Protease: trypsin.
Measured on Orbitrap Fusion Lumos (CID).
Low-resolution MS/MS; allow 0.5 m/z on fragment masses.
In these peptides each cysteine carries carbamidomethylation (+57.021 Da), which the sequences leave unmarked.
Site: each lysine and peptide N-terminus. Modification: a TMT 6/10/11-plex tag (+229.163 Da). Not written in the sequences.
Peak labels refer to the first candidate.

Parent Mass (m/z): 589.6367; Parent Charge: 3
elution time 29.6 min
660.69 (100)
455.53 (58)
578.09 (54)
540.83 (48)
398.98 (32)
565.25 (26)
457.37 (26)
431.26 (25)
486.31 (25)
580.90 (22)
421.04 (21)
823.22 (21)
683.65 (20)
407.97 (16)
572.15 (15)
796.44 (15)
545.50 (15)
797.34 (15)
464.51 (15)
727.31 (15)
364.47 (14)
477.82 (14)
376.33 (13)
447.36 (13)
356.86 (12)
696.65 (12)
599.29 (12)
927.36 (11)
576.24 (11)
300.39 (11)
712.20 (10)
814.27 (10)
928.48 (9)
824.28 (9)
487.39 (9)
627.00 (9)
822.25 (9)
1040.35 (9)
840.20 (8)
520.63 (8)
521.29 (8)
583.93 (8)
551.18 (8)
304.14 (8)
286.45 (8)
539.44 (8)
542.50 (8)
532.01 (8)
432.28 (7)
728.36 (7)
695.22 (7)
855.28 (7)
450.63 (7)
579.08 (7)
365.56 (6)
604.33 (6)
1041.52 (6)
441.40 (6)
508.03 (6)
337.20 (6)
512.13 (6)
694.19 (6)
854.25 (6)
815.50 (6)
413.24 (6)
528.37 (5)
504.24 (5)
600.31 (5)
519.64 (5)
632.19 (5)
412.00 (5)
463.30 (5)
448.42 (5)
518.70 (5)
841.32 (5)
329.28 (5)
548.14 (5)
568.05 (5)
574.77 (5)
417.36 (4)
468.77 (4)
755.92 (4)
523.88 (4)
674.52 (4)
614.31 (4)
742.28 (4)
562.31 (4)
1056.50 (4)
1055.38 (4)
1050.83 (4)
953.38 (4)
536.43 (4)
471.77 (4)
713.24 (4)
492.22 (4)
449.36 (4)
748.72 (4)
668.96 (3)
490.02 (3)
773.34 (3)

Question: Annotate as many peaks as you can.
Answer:
b6-H2O++: 455.53
b2 or y4-H3PO4: 486.31
y6++: 421.04
b10-H3PO4++: 683.65
b5-H2O: 796.44
b6++: 464.51
b4: 727.31
y5++: 356.86
b3: 599.29
b6: 927.36
y5: 712.20
b5: 814.27
b9-H3PO4++: 627.00
y8: 1040.35
y6: 840.20
y8++: 520.63
y2: 304.14
b4 iso1: 728.36
y8 iso1: 1041.52
b3 iso1: 600.31
y6 iso1: 841.32
y3: 417.36
y5-H3PO4: 614.31
y7: 953.38
y5 iso1: 713.24

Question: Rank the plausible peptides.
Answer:
1. QQIQSIQQS(ph)IER, 99%

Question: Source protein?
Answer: NHP2-like protein 1 (SNU13, P55769), residues 114 to 125.

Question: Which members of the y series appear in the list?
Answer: y2, y3, y5, y6, y7 and y8.

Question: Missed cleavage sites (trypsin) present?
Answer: None were missed.